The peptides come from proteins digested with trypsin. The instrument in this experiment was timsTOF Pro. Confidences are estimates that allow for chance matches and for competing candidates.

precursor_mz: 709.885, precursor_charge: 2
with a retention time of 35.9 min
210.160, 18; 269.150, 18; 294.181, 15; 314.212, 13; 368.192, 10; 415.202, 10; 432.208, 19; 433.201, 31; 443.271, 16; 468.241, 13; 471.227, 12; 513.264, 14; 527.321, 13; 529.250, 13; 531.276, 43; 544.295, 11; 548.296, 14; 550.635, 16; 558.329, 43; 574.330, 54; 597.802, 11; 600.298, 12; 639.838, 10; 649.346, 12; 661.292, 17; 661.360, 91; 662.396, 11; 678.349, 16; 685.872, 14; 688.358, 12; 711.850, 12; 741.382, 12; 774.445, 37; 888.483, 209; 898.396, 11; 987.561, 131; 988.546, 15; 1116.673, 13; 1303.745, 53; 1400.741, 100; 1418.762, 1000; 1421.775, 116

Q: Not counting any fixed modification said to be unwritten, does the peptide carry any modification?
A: No, none.

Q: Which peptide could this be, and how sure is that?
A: DSTKVNLSLANTR
Conf.: firm

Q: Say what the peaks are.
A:
y5	574.330
y6	661.360
y7	774.445
y8	888.483
y9	987.561
y10 2+	558.329
b4	432.208
b5	531.276
b5-H2O	513.264
b7-NH3	741.382
precursor	1418.762

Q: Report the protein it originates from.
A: NH(3)-dependent NAD(+) synthetase (SAMN05444388_101113, A0A1M5FUR6), residues 110 to 122 (other genes whose proteins hold it: 1).